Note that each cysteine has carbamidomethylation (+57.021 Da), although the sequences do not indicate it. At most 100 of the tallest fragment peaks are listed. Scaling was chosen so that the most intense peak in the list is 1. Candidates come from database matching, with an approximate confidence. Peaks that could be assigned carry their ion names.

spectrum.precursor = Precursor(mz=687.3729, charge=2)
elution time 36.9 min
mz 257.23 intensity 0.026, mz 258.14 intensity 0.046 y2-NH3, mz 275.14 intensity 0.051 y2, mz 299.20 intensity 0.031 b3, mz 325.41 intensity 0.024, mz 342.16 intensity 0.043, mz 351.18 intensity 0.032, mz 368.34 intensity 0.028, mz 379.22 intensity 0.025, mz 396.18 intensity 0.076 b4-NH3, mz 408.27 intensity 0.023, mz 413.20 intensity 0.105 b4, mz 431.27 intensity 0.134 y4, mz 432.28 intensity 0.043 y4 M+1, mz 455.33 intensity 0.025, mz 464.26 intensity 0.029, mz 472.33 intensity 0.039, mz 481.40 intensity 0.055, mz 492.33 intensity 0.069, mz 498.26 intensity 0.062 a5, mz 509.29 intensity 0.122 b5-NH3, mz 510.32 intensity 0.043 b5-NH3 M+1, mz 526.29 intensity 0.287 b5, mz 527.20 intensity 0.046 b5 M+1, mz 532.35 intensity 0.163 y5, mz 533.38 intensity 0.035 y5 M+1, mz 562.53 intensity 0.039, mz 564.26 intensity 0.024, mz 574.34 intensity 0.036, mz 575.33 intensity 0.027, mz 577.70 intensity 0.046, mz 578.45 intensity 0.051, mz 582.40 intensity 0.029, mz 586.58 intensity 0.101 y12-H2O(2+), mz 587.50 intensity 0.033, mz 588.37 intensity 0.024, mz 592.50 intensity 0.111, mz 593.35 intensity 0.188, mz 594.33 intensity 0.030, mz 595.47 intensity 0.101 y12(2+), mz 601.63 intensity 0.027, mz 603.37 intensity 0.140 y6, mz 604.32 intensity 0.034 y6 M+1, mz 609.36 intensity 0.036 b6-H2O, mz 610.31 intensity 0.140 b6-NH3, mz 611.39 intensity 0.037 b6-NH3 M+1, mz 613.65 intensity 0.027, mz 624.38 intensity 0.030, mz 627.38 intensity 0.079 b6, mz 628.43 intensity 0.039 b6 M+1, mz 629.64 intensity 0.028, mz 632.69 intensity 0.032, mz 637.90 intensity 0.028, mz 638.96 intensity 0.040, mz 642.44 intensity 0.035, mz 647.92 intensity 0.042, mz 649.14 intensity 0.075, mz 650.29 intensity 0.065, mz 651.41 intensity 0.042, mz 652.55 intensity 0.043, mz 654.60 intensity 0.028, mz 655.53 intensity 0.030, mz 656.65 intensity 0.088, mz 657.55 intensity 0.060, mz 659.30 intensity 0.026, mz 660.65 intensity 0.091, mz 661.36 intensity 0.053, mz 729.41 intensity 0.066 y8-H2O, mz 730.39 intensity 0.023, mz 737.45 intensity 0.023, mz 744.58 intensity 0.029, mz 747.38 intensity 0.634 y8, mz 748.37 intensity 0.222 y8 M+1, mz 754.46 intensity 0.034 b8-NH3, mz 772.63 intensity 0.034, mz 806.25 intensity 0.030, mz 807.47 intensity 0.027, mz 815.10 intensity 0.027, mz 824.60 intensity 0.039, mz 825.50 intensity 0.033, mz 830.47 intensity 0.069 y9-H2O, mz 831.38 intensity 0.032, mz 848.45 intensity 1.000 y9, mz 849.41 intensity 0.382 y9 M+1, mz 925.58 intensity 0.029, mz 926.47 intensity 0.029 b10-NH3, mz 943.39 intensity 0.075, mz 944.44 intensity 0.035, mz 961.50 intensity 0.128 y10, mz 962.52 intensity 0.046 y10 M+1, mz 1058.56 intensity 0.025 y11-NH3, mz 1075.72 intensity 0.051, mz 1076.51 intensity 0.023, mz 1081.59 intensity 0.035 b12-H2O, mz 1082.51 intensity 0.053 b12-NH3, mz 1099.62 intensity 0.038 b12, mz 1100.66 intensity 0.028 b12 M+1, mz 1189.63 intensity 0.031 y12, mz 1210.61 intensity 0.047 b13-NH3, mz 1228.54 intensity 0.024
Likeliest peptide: ALNNLTGSATGVQK - very high
PTMs: none
Calculated mass: 1372.7310 Da
Matched intensity: 66%
Taxon: Trypanosoma cruzi

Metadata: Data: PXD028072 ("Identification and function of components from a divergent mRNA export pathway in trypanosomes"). Sample species: Trypanosoma cruzi Dm28c. Recorded for this sample: strain: Dm28c; genotype: wild type. Proteins were digested with trypsin. The data come from LTQ Orbitrap XL ETD. Fragments were measured at unit resolution, so match them within 0.5 m/z.